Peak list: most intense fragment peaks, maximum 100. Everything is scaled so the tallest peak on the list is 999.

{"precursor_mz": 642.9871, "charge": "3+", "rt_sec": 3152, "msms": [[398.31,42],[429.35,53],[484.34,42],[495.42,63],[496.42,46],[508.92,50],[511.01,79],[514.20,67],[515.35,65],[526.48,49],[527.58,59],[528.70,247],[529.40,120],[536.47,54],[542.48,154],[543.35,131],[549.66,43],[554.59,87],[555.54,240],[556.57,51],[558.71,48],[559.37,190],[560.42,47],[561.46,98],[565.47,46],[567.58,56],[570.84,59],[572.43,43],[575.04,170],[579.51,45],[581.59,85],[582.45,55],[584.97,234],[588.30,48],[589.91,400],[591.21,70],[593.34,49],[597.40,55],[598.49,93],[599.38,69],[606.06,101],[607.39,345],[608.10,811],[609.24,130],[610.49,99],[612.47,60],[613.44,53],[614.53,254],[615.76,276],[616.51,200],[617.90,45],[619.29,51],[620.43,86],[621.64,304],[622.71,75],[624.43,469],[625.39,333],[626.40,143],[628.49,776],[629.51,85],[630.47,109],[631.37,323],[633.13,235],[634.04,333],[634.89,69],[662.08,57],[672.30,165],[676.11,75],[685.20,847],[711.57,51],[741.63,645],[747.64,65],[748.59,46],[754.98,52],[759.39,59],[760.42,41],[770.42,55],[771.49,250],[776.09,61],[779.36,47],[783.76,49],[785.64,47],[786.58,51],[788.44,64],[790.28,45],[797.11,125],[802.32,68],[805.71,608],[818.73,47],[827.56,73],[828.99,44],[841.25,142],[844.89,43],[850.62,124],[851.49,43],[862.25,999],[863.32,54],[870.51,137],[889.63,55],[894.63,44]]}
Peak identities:
597.40  y5
584.97  y10^2
628.49  y11^2
685.20  y12^2
741.63  y13^2
805.71  y14^2
862.25  y15^2
624.43  y16^3
559.37  b5
672.30  b6
759.39  b7
560.42  b5 isotope
Matches:
  GM[Oxidation]LQLLSNC[Carbamidomethyl]PAETAHLR (99%)
Formula: C80H135N25O26S2
Calculated mass: 1925.9452 Da
Mass error: -2.9 ppm
Matched intensity: 34%
Protein match: Transformation/transcription domain-associated protein (Trrap, A0A1D5RLL4)
Protein's organism: Mus musculus
Neutral mass: 1925.939 Da
Order not shown by the fragments: N8-E12, T13-R17

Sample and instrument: The sample material stems from Mus musculus. Part of a tissue atlas of mouse protein expression and phosphorylation across nine tissues. These runs hold brain protein expression profiled by GeLC-MS, with 12 gel slices, and testis phosphoproteome profiled by SCX fractionation and IMAC enrichment, with 12 fractions each injected twice. Sample details: run type: fraction series; material: brain; extract: whole proteome, in-gel tryptic digest; fraction: 1. The digesting enzyme was trypsin. Instrument used: LTQ Orbitrap. Fragmentation used: CID. Low-resolution MS/MS; allow 0.5 m/z on fragment masses.